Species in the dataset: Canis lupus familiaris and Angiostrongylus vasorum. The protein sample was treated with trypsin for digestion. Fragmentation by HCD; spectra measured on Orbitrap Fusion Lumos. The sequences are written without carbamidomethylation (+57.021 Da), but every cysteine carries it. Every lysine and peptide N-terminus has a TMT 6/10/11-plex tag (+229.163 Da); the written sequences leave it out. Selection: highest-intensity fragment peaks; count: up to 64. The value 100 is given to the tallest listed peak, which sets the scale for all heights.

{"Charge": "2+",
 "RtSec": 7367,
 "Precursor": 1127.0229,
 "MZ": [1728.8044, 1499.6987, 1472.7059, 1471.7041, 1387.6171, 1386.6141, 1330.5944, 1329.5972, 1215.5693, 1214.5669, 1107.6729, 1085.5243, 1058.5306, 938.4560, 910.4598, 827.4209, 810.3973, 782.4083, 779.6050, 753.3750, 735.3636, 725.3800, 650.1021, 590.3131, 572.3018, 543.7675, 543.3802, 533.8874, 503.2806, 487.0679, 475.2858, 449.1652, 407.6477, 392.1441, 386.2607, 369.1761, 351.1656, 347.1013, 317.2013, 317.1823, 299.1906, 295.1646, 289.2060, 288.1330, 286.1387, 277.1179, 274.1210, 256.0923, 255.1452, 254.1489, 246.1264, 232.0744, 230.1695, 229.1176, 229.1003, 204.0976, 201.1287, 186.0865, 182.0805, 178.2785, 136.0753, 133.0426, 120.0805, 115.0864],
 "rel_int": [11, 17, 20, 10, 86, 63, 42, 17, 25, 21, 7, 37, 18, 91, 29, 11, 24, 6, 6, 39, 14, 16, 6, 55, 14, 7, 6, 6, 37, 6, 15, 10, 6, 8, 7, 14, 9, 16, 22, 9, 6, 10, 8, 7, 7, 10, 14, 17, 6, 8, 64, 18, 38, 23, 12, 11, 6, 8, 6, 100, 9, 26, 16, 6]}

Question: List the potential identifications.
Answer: SWSYGQFEDGILDACLY - 99%

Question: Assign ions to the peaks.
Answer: [(120.08, "imm F"), (133.04, "imm C(cam)"), (136.08, "imm Y"), (182.08, "y1"), (230.17, "tag ion"), (286.14, "internal DGI"), (289.21, "a1"), (295.16, "y2"), (317.20, "b1"), (347.10, "internal DAC"), (392.14, "internal FED"), (449.17, "internal FEDG"), (475.29, "a2"), (503.28, "b2"), (572.30, "b3-H2O"), (590.31, "b3"), (725.38, "a4"), (735.36, "b4-H2O"), (753.38, "b4"), (810.40, "b5"), (910.46, "a6"), (938.46, "b6"), (1085.52, "b7"), (1214.57, "b8"), (1215.57, "b8 iso1"), (1329.60, "b9"), (1386.61, "b10"), (1387.62, "b10 iso1"), (1471.70, "a11"), (1499.70, "b11")]

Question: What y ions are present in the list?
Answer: y1 and y2.